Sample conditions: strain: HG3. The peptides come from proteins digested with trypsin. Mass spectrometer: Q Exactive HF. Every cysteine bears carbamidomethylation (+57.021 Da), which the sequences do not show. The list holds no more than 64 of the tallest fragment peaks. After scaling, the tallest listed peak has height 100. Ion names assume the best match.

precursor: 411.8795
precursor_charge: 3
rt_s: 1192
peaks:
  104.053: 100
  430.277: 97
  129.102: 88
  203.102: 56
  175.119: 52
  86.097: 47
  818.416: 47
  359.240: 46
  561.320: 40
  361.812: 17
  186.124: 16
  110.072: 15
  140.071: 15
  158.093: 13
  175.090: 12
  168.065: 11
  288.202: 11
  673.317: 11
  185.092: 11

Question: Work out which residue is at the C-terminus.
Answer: Arginine (R).

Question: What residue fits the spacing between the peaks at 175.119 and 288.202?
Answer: The difference is 113.083, which corresponds to leucine or isoleucine (L/I), residue mass 113.084.

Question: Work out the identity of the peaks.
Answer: 104.05 -> M immonium; 430.28 -> y4; 203.10 -> a2; 175.12 -> y1; 86.10 -> L/I immonium; 818.42 -> y8; 359.24 -> y3; 561.32 -> y5; 186.12 -> internal GK; 158.09 -> y1-NH3; 288.20 -> y2; 673.32 -> b7

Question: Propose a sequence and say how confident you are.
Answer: TEGKDAAMAALR (confident)

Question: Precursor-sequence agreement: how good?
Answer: The theoretical value, m/z 411.8801, yields a relative error of -1.3 ppm.